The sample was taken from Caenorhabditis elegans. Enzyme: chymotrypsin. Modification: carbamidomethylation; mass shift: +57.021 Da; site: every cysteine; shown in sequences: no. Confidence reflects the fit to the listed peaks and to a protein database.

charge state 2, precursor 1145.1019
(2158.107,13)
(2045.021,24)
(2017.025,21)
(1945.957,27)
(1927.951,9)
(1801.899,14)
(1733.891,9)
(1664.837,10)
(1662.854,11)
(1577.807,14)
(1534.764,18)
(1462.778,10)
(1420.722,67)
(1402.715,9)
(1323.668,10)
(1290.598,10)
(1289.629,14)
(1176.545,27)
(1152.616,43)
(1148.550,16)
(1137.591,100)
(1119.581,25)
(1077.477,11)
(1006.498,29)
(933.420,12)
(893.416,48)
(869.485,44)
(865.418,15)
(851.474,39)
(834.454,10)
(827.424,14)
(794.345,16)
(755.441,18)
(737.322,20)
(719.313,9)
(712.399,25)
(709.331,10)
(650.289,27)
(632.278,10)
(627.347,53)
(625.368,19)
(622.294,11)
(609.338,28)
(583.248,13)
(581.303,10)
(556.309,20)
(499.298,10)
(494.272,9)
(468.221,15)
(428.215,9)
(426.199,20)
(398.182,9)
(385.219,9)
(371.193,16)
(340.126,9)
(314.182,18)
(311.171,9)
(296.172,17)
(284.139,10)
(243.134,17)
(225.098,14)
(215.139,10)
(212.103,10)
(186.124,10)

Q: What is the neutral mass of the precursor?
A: A neutral mass of 2288.189 Da follows from (m/z − 1.00728) × 2.

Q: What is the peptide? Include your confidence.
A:
1) LEQGKAKNPWPNVDSHSGVLL (0.99)

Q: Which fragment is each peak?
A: {"186.12": "internal GK", "212.10": "internal NP", "215.14": "a2", "225.10": "internal SH", "243.13": "b2", "284.14": "internal PW", "311.17": "internal PNV", "314.18": "internal QGK", "340.13": "internal DSH", "371.19": "b3", "385.22": "internal QGKA", "398.18": "internal NPW", "426.20": "internal PNVD", "428.22": "b4", "556.31": "b5", "609.34": "b6-H2O", "625.37": "y6", "627.35": "b6", "650.29": "internal PNVDSH", "709.33": "internal PWPNVD", "712.40": "y7", "755.44": "b7", "827.42": "y8", "851.47": "b8-H2O", "869.49": "b8", "1119.58": "y11-H2O", "1137.59": "y11", "1152.62": "b10", "1323.67": "y12", "1402.72": "y13-H2O", "1420.72": "y13", "1462.78": "b13", "1534.76": "y14", "1577.81": "b14", "1662.85": "y15", "1664.84": "b15", "1733.89": "y16", "1801.90": "b16", "1927.95": "b18-H2O", "1945.96": "b18", "2017.03": "a19", "2045.02": "b19", "2158.11": "b20"}

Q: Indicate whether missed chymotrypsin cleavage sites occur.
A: 2 missed, following L1 and L20.

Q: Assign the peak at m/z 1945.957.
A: m/z 1945.957 represents b18, namely the first 18 residues (LEQGKAKNPWPNVDSHSG), charge 1+.